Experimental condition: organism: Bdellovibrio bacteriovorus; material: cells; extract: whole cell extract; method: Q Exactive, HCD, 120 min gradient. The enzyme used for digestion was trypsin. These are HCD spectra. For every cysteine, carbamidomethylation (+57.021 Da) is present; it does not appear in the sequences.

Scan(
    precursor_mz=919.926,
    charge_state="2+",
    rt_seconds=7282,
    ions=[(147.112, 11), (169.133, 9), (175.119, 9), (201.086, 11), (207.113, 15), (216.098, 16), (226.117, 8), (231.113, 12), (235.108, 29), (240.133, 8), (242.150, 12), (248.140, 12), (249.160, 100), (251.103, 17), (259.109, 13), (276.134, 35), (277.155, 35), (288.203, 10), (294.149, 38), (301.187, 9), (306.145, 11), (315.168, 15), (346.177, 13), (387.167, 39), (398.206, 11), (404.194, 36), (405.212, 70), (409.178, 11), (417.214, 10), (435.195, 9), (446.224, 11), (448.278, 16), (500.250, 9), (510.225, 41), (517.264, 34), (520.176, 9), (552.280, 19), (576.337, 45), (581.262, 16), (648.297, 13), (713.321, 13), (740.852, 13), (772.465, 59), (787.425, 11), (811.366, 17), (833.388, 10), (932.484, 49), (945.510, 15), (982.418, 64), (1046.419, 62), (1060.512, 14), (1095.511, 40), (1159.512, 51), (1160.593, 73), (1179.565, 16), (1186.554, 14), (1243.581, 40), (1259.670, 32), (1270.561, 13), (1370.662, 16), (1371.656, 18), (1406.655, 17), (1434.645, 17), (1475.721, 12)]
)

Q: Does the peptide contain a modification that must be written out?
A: Yes. To be listed: oxidation on M14.

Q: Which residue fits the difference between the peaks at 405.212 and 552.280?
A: Gap: 147.068 | Match: phenylalanine (F) | Residue mass: 147.068

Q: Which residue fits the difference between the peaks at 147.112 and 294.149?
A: The gap equals 147.037 and corresponds to methionine (M) with oxidation, which has a residue mass of 147.035.

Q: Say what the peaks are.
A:
ion	m/z
y1	147.11
a2	249.16
b2	277.16
y2	294.15
QFQ internal	404.19
b3	405.21
y3	409.18
y4-CH4SO	446.22
y4	510.23
y5-CH4SO	517.26
b4	552.28
y5	581.26
y7-CH4SO	811.37
y9	1046.42
y10-CH4SO	1095.51
y10	1159.51
y11-NH3	1270.56
y12	1434.65

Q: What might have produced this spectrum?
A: YIQFQIGNYMATDM(+15.99)K [almost certain]
Further peaks fit a co-eluting peptide: YSLNTVDICPVGALTSK/2 at m/z 919.47, with b2 251.10, y4 448.28, y6 576.34, y9 932.48, y11 1160.59, y12 1259.67